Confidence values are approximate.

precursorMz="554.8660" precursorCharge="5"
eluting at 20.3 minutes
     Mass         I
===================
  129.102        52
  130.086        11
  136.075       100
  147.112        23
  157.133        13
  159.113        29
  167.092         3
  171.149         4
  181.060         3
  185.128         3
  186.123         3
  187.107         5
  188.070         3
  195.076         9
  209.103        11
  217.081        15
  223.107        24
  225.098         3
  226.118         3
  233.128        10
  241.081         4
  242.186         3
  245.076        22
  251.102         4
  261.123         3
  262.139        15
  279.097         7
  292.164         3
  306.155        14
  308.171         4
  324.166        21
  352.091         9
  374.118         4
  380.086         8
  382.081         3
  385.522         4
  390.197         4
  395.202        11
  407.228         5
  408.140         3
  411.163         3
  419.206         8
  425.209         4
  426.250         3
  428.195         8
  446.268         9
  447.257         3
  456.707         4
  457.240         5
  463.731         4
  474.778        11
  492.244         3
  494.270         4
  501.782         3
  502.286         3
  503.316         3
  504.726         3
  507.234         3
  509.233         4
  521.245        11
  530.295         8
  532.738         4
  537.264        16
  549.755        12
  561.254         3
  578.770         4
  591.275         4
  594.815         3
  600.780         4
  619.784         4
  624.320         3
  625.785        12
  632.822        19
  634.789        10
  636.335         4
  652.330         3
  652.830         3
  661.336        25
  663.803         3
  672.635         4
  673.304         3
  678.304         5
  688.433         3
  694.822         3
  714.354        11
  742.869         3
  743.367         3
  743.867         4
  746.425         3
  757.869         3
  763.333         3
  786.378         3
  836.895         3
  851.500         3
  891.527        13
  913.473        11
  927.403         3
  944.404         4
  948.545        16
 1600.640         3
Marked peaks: 147.112 = y1 +K; 262.139 = y2 +D; 503.316 = y4 +IK; 688.433 = y5 +K(cam); 851.500 = y6 +Y; 426.250 = y6^2+; 948.545 = y7 +P; 474.778 = y7^2+; 661.336 = y10^2+ +DEE; 742.869 = y11^2+ +Y; 786.378 = y12^2+ +S; 836.895 = y13^2+ +T; 187.107 = b2 +SV; 324.166 = b3 +H; 395.202 = b4 +A; 494.270 = b5 +V; 463.731 = b9^2+; 521.245 = b10^2+ +D; 549.755 = b11^2+ +G; 129.102 = y1-H2O; 130.086 = y1-NH3; 530.295 = y8-H2O^2+; 594.815 = y9-H2O^2+; 652.330 = y10-H2O^2+; 306.155 = b3-H2O; 419.206 = b8-H2O^2+; 591.275 = b12-H2O^2+; 634.789 = b13-H2O^2+; 159.113 = a2; 209.103 = HA internal; 217.081 = DE-CO internal; 223.107 = SY-CO internal; 225.098 = HS internal; 233.128 = PY-CO internal; 242.186 = IK internal; 245.076 = DE internal; 251.102 = SY internal; 261.123 = PY internal; 279.097 = YD internal; 308.171 = VHA internal; 374.118 = DEE internal; 408.140 = YDE internal; 411.163 = SHAD internal; 136.075 = immonium Y; 652.830 = y10-H2O^2+ 13C; 743.367 = y11^2+ 13C; 743.867 = y11^2+ 13C2
Proposed sequence: SVHAVHSHADGTSYDEEPYK(cam)IKDK (low) or SVHAVHSHADGTSYDEEPYKIK(cam)DK (very low)

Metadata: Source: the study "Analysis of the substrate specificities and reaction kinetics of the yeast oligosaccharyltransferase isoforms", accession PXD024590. The sample material stems from Saccharomyces cerevisiae. Sample conditions: strain: BY4742 derivative; material: purified oligosaccharyltransferase complex; genotype: OST3 complex only (ost6 deletion, OST3 overexpression, OST4-1D4 tag); extract: tryptic peptides, EndoH deglycosylated. enzyme=trypsin. Spectra were acquired by HCD fragmentation; the instrument was Q Exactive.